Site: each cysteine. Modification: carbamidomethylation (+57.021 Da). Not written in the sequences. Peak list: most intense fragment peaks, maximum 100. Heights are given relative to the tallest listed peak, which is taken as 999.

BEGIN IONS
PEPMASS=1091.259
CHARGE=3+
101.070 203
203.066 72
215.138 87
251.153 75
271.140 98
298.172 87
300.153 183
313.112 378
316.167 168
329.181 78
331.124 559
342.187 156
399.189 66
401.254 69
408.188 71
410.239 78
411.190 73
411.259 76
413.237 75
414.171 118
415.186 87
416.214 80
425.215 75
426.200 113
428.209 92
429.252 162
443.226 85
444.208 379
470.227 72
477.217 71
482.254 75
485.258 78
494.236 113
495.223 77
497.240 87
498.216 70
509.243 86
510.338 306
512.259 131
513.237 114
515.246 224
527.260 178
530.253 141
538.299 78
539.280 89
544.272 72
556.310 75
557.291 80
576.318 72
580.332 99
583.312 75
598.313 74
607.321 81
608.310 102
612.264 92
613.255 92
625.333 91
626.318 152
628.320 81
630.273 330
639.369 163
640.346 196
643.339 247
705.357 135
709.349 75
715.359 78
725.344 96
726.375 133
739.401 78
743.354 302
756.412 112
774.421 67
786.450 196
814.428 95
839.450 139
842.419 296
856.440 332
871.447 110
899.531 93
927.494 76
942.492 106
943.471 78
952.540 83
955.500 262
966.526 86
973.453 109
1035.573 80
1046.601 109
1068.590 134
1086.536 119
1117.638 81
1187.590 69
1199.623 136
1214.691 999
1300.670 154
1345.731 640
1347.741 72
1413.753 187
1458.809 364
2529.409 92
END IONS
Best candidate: DSQIADILSTAGNVITITIMPAFIFEHIIK 0.99
Modifications: none | Chemical formula: C150H243N35O44S | Calculated monoisotopic mass: 3270.7574 Da | Cleavages seen: 16 of 29 | From protein: Syndecan binding protein (SDCBP, A0A8D1PT18) | Position in protein: 314-343
Identified fragments: y4 = 510.338, y6 = 786.450, y7 = 899.531, y8 = 1046.601, y9 = 1117.638, y10 = 1214.691, y11 = 1345.731, y12 = 1458.809, y23 = 2529.409, b2 = 203.066, b3 = 331.124, b4 = 444.208, b5 = 515.246, b6 = 630.273, b7 = 743.354, b8 = 856.440, b9 = 943.471, b3-H2O = 313.112, b4-H2O = 426.200, b5-H2O = 497.240, b5-NH3 = 498.216, b6-H2O = 612.264, b7-H2O = 725.344, a4 = 416.214, a7 = 715.359, int. IT = 215.138, int. GNV = 271.140, int. IAD = 300.153, int. PAF = 316.167, int. SQI = 329.181, int. IADI = 413.237, int. PAFI = 429.252, int. IFEH = 527.260, int. PAFIF = 576.318, int. PAFIFE = 705.357, immonium Q = 101.070

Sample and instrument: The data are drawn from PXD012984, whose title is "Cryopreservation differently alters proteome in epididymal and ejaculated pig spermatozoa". The specimen is from Sus scrofa domesticus. Experimental condition: material: spermatozoa. The proteins underwent trypsin digestion. Source instrument: TripleTOF 5600.